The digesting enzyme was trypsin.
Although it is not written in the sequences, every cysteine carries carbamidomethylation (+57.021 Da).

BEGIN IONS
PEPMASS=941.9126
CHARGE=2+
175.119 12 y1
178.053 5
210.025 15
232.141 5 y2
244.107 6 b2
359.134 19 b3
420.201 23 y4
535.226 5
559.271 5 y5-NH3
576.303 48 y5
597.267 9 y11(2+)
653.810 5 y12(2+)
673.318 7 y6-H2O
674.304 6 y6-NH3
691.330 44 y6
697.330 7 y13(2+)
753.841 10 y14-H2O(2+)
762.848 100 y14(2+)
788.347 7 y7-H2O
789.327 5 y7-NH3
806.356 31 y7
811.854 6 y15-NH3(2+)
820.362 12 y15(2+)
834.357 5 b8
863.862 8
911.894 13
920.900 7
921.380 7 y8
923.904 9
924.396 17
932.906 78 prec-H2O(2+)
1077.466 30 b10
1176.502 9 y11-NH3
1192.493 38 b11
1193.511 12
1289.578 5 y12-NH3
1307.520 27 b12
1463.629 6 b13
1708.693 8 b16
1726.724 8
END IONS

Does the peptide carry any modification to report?
No.

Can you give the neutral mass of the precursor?
Neutral mass: 1881.811 Da; formula: (m/z − 1.00728) × 2.

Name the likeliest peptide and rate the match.
GWDMSLGSKDDDRGMGR
Certainty: 0.99

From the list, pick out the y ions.
y1, y2, y4, y5, y6, y7, y8, y11, y12, y13, y14 and y15.

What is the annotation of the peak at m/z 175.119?
Peak at m/z 175.119, assigned y1: the last residue (R), charge 1+.